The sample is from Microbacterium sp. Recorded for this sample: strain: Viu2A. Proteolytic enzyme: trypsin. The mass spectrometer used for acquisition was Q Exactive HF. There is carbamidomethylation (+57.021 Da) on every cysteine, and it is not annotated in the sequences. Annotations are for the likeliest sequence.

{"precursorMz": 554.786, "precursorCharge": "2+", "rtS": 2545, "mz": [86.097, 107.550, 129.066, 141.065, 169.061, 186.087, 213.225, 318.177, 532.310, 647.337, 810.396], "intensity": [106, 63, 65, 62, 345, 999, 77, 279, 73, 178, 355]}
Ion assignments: y3 +NGK 318.177; y5 +TI 532.310; y6 +D 647.337; y7 +Y 810.396; b2 +GQ 186.087; b2-NH3 169.061; imm L/I 86.097
Peptide: GQIYDTINGK
Chance of being right: 0.99
Mods: none
Formula: C48H77N13O17
Monoisotopic mass: 1107.5560 Da
Cleavages seen: 5 of 9
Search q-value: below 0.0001
Order not fixed by the main ion series: G1-Q2, T6-I7, N8-K10